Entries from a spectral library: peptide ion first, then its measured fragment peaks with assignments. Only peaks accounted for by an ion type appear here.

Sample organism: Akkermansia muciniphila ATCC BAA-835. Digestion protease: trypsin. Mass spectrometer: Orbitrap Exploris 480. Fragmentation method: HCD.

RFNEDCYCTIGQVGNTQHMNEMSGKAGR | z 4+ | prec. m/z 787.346
101.07 -> 5.3 (imm(Q))
136.08 -> 22.2 (imm(Y))
186.09 -> 10.0 (int GQ)
232.14 -> 3.6 (y2+)
299.17 -> 3.3 (int IGQ)
303.18 -> 5.2 (y3+)
464.69 -> 4.8 (b7++)
488.30 -> 4.9 (y5+)
516.19 -> 9.6 (b8++)
557.71 -> 6.8 (b9-H2O++)
566.71 -> 7.9 (b9++)
572.94 -> 4.6 (y16+++)
575.33 -> 8.7 (y6+)
609.28 -> 8.8 (y11++)
614.25 -> 7.2 (b10-H2O++)
634.63 -> 5.9 (y18+++)
706.37 -> 7.3 (y7+)
723.84 -> 6.2 (y13++)
765.30 -> 25.6 (b6+)
780.86 -> 8.9 (y14++)
800.36 -> 3.6 (y15-H2O++)
800.85 -> 12.0 (y15-NH3++)
809.36 -> 81.2 (y15++)
835.41 -> 4.2 (y8+)
850.39 -> 6.3 (y16-NH3++)
858.90 -> 42.3 (y16++)
913.93 -> 5.2 (y17-H2O++)
914.42 -> 17.3 (y17-NH3++)
922.93 -> 13.0 (y17++)
928.36 -> 17.7 (b7+)
942.44 -> 4.2 (y18-H2O++)
942.93 -> 23.8 (y18-NH3++)
949.45 -> 10.2 (y9+)
951.44 -> 100.0 (y18++)
1007.98 -> 11.6 (y19++)
1031.37 -> 22.0 (b8+)
1058.51 -> 5.6 (y20++)
1080.49 -> 10.4 (y10+)
1104.42 -> 4.0 (a9+)
1110.01 -> 3.2 (y21++)
1114.41 -> 24.3 (b9-H2O+)
1132.42 -> 44.5 (b9+)
1217.54 -> 13.7 (y11+)
1245.51 -> 9.0 (b10+)
1302.53 -> 7.1 (b11+)
1430.58 -> 5.2 (b12+)
Confidence in the match: 99%

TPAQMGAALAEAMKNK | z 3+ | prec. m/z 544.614
102.05 -> 22.7 (imm(E))
104.05 -> 42.5 (imm(M))
129.10 -> 69.5 (y1-H2O+)
141.10 -> 9.8 (int PA-CO)
147.11 -> 10.4 (y1+)
157.13 -> 13.9 (int AL-CO)
169.10 -> 14.0 (int PA)
171.11 -> 30.4 (a2+)
173.09 -> 9.6 (int AE-CO)
185.13 -> 14.1 (int AL)
199.11 -> 26.8 (b2+)
200.10 -> 22.8 (int AQ)
201.09 -> 16.2 (int AE)
261.16 -> 26.9 (y2+)
270.14 -> 9.9 (b3+)
272.12 -> 10.7 (int AEA)
297.16 -> 24.2 (int PAQ)
351.68 -> 15.8 (y6-H2O++)
389.25 -> 24.6 (y3+)
396.21 -> 27.4 (y7++)
398.20 -> 17.5 (b4+)
452.75 -> 11.8 (y8++)
510.93 -> 42.1 (y15+++)
520.29 -> 32.0 (y4+)
552.30 -> 16.5 (y11++)
586.27 -> 12.5 (b6+)
591.33 -> 64.4 (y5+)
617.82 -> 23.5 (y12++)
639.29 -> 10.2 (b7-H2O+)
657.30 -> 35.1 (b7+)
672.84 -> 11.8 (y13-H2O++)
673.34 -> 25.5 (y13-NH3++)
681.85 -> 16.4 (y13++)
702.36 -> 22.5 (y6-H2O+)
710.33 -> 25.8 (b8-H2O+)
717.36 -> 23.3 (y14++)
720.37 -> 71.4 (y6+)
728.34 -> 82.7 (b8+)
791.41 -> 100.0 (y7+)
841.43 -> 26.3 (b9+)
904.49 -> 25.0 (y8+)
975.52 -> 16.9 (y9+)
1103.59 -> 14.9 (y11+)
1234.62 -> 11.7 (y12+)
Confidence in the match: 99%

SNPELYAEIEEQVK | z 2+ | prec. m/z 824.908
129.10 -> 80.2 (y1-H2O+)
130.09 -> 20.2 (y1-NH3+)
136.08 -> 21.3 (imm(Y))
147.11 -> 39.4 (y1+)
202.08 -> 23.5 (b2+)
411.15 -> 20.9 (b4-NH3+)
428.18 -> 23.7 (b4+)
503.28 -> 17.3 (y4+)
632.33 -> 20.9 (y5+)
724.37 -> 57.4 (y12++)
745.41 -> 28.3 (y6+)
874.45 -> 37.4 (y7+)
945.49 -> 80.3 (y8+)
1108.56 -> 100.0 (y9+)
1221.64 -> 54.6 (y10+)
1447.73 -> 19.3 (y12+)
Confidence in the match: 99%

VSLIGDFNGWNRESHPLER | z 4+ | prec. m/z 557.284
102.06 -> 3.5 (imm(E))
110.07 -> 11.6 (imm(H))
120.08 -> 23.7 (imm(F))
143.12 -> 5.9 (int IG-CO)
159.11 -> 16.0 (a2+)
169.10 -> 3.2 (b2-H2O+)
171.11 -> 5.0 (int IG)
173.13 -> 24.8 (int SL-CO)
175.12 -> 10.4 (y1+)
187.11 -> 16.3 (b2+)
199.18 -> 24.1 (int LI-CO)
201.12 -> 19.0 (int SL)
227.18 -> 4.3 (int LI)
257.65 -> 7.2 (y4++)
282.18 -> 21.8 (b3-H2O+)
286.14 -> 4.2 (int IGD)
300.19 -> 6.1 (b3+)
514.30 -> 29.8 (y4+)
547.94 -> 7.6 (y13+++)
548.27 -> 12.4 (y13+++ iso1)
569.29 -> 4.6 (y9++)
586.27 -> 4.2 (int WNRE)
605.28 -> 26.5 (y15+++)
605.62 -> 34.2 (y15+++ iso1)
642.98 -> 13.0 (y16+++)
651.36 -> 3.2 (y5+)
662.33 -> 5.0 (y10++)
690.84 -> 24.6 (y11++)
738.40 -> 3.7 (y6+)
739.35 -> 5.3 (y12-NH3++)
747.87 -> 24.7 (y12++)
812.88 -> 4.7 (y13-NH3++)
821.40 -> 23.0 (y13++)
821.90 -> 26.7 (y13++ iso1)
878.91 -> 13.6 (y14++)
898.91 -> 9.2 (y15-NH3++)
907.42 -> 100.0 (y15++)
963.97 -> 24.7 (y16++)
Confidence in the match: 99%

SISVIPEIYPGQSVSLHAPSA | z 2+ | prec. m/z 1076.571
110.07 -> 4.5 (imm(H))
159.11 -> 4.5 (int SV-CO)
173.13 -> 10.6 (a2+)
187.11 -> 7.2 (int SV)
201.12 -> 19.1 (b2+)
227.10 -> 14.0 (int PE)
270.14 -> 31.1 (b3-H2O+)
274.14 -> 9.3 (y3+)
288.16 -> 20.0 (b3+)
300.19 -> 6.9 (int ISV)
340.19 -> 22.0 (int IPE)
359.23 -> 8.2 (a4+)
369.21 -> 100.0 (b4-H2O+)
387.22 -> 42.5 (b4+)
409.22 -> 4.3 (int SLHA)
472.31 -> 8.0 (a5+)
482.23 -> 5.5 (y5+)
500.31 -> 12.9 (b5+)
503.25 -> 13.1 (int PEIY)
657.33 -> 3.1 (y13++)
682.35 -> 7.1 (y7+)
781.42 -> 3.0 (y8+)
826.92 -> 21.8 (y16++)
868.45 -> 4.6 (y9+)
883.46 -> 6.1 (y17++)
1067.56 -> 4.6 (precursor-H2O++)
1068.05 -> 4.7 (precursor-NH3++)
1150.59 -> 62.9 (y12+)
1313.65 -> 24.3 (y13+)
1426.73 -> 5.9 (y14+)
1652.83 -> 76.8 (y16+)
1765.92 -> 4.2 (y17+)
Confidence in the match: 99%